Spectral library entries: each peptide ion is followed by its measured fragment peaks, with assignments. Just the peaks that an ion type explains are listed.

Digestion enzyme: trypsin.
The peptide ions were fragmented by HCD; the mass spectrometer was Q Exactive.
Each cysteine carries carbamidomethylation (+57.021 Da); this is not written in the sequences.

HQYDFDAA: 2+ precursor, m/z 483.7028
84.045 | 4 imm(Q-NH3) / 88.040 | 54 imm(D) / 90.055 | 53 y_1 / 101.071 | 4 imm(Q) / 110.072 | 51 imm(H)
120.081 | 100 imm(F) / 136.076 | 10 imm(Y) / 159.076 | 11 internal DA-CO / 161.092 | 55 y_2 / 187.071 | 11 internal DA
235.107 | 7 internal DF-CO / 248.114 | 8 b_2-H2O / 249.098 | 20 b_2-NH3 / 258.108 | 2 y_3-H2O / 263.103 | 16 internal DF
264.134 | 3 internal QY-CO / 266.125 | 66 b_2 / 272.611 | 5 b_4++ / 292.129 | 3 internal QY / 378.129 | 3 internal DFD
407.156 | 4 internal QYD / 411.178 | 10 b_3-H2O / 429.188 | 13 b_3 / 544.215 | 59 b_4 / 663.289 | 6 a_5
691.283 | 20 b_5 / 788.300 | 4 b_6-H2O / 806.310 | 50 b_6 / 849.347 | 2 a_7 / 877.347 | 3 b_7
Conf.: very strong

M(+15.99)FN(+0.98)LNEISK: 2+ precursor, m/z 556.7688
84.045 | 13 imm(E-H2O) / 84.081 | 23 imm(K-NH3) / 86.097 | 100 imm(L/I) / 87.056 | 6 imm(N) / 102.055 | 15 imm(E)
120.081 | 50 imm(F) / 129.102 | 29 y_1-H2O / 130.086 | 18 y_1-NH3 / 147.113 | 29 y_1 / 173.128 | 3 internal IS-CO
201.123 | 5 internal IS / 215.139 | 13 internal EI-CO / 216.098 | 3 internal NE-CO / 216.134 | 9 y_2-H2O / 225.123 | 8 internal EI-H2O
226.082 | 3 internal NE-H2O / 228.134 | 4 internal LN / 229.118 | 2 internal N(+0.98)L / 231.113 | 4 b_2-CH4SO / 234.145 | 34 y_2
243.133 | 2 internal EI / 244.092 | 10 internal NE / 267.116 | 36 a_2 / 295.111 | 11 b_2 / 343.161 | 3 internal N(+0.98)LN
346.140 | 4 b_3-CH4SO / 347.228 | 10 y_3 / 357.176 | 7 internal LNE / 410.137 | 5 b_3 / 458.260 | 2 y_4-H2O
472.203 | 7 internal N(+0.98)LNE / 476.272 | 4 y_4 / 524.769 | 19 precursor-CH4SO++ / 590.314 | 9 y_5 / 702.305 | 6 b_6-CH4SO
703.397 | 11 y_6 / 818.425 | 20 y_7 / 965.493 | 7 y_8
Conf.: very strong

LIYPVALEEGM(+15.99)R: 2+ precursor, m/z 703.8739
102.055 | 2 imm(E) / 112.087 | 1 imm(R-NH3) / 136.076 | 81 imm(Y) / 143.118 | 2 internal VA-CO / 157.134 | 2 internal AL-CO
158.092 | 2 y_1-NH3 / 169.134 | 40 internal PV-CO / 171.113 | 3 internal VA / 175.119 | 7 y_1 / 185.128 | 3 internal AL
197.129 | 29 internal PV / 199.181 | 100 a_2 / 215.139 | 4 internal LE-CO / 227.175 | 88 b_2 / 233.128 | 11 internal YP-CO
243.134 | 7 internal LE / 249.160 | 2 internal IY-CO / 261.123 | 15 internal YP / 268.166 | 19 internal PVA / 277.155 | 1 internal IY
315.178 | 5 y_3-CH4SO / 360.192 | 6 internal YPV / 372.229 | 1 b_3-H2O / 374.207 | 2 internal IYP / 379.176 | 6 y_3
381.250 | 6 internal PVAL / 390.238 | 5 b_3 / 431.229 | 5 internal YPVA / 444.220 | 6 y_4-CH4SO / 477.257 | 9 y_9-CH4SO++
487.290 | 1 b_4 / 508.219 | 8 y_4 / 509.256 | 34 y_9++ / 510.293 | 2 internal PVALE / 558.789 | 6 y_10-CH4SO++
573.263 | 8 y_5-CH4SO / 581.782 | 1 y_10-H2O++ / 590.787 | 14 y_10++ / 637.261 | 15 y_5 / 639.334 | 1 internal PVALEE
657.398 | 1 b_6 / 686.346 | 10 y_6-CH4SO / 750.345 | 17 y_6 / 757.384 | 25 y_7-CH4SO / 821.382 | 42 y_7
856.453 | 12 y_8-CH4SO / 920.450 | 17 y_8 / 953.505 | 67 y_9-CH4SO / 999.490 | 1 y_9-H2O / 1017.504 | 49 y_9
1116.569 | 18 y_10-CH4SO / 1180.568 | 11 y_10
Conf.: very strong

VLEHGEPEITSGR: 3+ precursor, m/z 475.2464
102.055 | 4 imm(E) / 110.072 | 18 imm(H) / 112.087 | 3 imm(R-NH3) / 158.092 | 11 y_1-NH3 / 175.119 | 15 y_1
185.165 | 19 a_2 / 210.614 | 4 y_4++ / 213.160 | 6 b_2 / 215.114 | 8 y_2-NH3 / 232.140 | 10 y_2
302.146 | 7 y_3-NH3 / 306.119 | 5 internal EHG-H2O / 319.172 | 44 y_3 / 324.130 | 13 internal EHG / 371.200 | 6 y_7-H2O++
380.202 | 7 y_7++ / 381.693 | 8 b_7++ / 402.210 | 3 y_4-H2O / 403.193 | 4 y_4-NH3 / 420.220 | 100 y_4
446.215 | 3 b_8++ / 451.267 | 4 a_4 / 453.173 | 9 internal EHGE / 479.262 | 7 b_4 / 515.294 | 3 y_5-H2O
533.304 | 44 y_5 / 536.283 | 7 b_5 / 637.327 | 5 a_6 / 644.336 | 7 y_6-H2O / 662.347 | 8 y_6
665.325 | 44 b_6 / 759.401 | 8 y_7 / 863.428 | 4 a_8 / 873.410 | 3 b_8-H2O / 891.421 | 36 b_8
945.470 | 4 y_9
Conf.: very strong